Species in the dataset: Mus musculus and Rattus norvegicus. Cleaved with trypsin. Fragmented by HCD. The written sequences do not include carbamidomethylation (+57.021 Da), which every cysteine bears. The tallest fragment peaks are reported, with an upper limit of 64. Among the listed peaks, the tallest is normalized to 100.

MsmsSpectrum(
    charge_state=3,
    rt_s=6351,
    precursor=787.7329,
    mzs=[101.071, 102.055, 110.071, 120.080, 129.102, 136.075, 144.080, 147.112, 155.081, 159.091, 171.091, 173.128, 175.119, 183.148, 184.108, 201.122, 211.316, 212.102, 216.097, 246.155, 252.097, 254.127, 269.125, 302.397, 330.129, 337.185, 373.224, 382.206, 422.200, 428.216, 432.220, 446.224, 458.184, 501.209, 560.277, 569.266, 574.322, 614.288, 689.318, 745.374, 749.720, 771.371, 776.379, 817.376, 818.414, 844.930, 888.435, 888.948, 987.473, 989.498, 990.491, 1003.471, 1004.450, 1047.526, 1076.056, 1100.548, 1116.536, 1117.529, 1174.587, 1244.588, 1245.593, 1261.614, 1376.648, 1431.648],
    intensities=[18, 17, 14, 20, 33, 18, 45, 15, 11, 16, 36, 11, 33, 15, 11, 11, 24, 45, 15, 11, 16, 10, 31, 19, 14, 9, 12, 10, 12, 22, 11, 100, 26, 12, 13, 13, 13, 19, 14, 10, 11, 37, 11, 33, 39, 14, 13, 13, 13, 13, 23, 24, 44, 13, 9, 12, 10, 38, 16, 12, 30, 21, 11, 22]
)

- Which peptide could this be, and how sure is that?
  NPGLGFSISGGISGQGNPFKPSDK
Assignment confidence: very strong, 99%

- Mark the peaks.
  147.112 is y1; 446.224 is y4; 574.322 is y5; 818.414 is y7; 989.498 is y9; 1117.529 is y10; 1174.587 is y11; 1261.614 is y12; 844.930 is y17^2; 888.435 is y18^2; 990.491 is y20^2; 749.720 is y23^3; 212.102 is b2; 269.125 is b3; 382.206 is b4; 987.473 is b11; 1100.548 is b12; 1244.588 is b14; 129.102 is y1-H2O; 428.216 is y4-H2O; 252.097 is b3-NH3; 422.200 is b5-NH3; 569.266 is b6-NH3; 184.108 is a2; 155.081 is internal PG; 173.128 is internal SI-CO; 201.122 is internal SI; 373.224 is internal PFK; 101.071 is Imm-Q; 120.080 is Imm-F; 888.948 is y18^2 isotope